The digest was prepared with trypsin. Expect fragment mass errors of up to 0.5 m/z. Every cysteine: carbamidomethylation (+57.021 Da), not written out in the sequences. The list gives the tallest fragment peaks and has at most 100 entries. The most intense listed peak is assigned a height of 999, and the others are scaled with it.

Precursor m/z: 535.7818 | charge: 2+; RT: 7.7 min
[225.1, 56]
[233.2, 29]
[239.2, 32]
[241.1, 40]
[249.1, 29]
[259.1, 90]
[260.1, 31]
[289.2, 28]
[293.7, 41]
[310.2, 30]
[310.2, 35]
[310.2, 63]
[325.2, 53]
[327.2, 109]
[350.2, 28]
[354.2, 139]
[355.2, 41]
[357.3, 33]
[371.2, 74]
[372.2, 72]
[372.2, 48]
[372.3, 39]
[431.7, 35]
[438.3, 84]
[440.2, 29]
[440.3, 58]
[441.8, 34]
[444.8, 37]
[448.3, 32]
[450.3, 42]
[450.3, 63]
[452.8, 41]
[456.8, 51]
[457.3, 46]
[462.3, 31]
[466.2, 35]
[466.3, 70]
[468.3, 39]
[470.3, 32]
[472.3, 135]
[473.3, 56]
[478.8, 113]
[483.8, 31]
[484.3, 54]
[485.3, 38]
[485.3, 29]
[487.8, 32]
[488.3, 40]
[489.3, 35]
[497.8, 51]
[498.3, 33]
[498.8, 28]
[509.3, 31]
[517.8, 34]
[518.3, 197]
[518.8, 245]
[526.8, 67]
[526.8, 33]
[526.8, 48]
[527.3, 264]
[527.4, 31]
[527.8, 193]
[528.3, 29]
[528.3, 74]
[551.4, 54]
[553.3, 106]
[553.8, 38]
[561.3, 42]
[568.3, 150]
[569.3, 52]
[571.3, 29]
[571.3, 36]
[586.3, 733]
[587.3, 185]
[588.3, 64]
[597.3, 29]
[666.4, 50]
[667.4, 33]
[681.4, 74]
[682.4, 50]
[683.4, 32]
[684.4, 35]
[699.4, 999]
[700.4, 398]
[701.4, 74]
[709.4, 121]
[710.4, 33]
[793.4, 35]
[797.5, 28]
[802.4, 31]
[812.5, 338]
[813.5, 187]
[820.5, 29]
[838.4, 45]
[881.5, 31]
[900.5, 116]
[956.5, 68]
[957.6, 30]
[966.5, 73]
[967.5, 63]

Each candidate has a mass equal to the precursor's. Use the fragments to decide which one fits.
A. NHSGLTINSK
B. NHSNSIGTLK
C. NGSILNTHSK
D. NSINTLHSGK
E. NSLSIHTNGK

Chosen: C (NGSILNTHSK). Totals of matched b and y ions: 4 for A, 9 for B, 14 for C, 3 for D and 3 for E.

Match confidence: very high, 99%
Identified fragments: b3-H2O+ 241.1; b3+ 259.1; b4-H2O+ or y3-NH3+ 354.2; y3+ 371.2; b5-NH3+ 468.3; y4+ 472.3; y4+ isotope 473.3; y9++ 478.8; y5-H2O+ 568.3; y5+ 586.3; y5+ isotope 587.3; y6-H2O+ 681.4; y6+ 699.4; y7+ 812.5; y7+ isotope 813.5; b8-NH3+ 820.5; y8-H2O+ 881.5; y9+ 956.5; y9+ isotope 957.6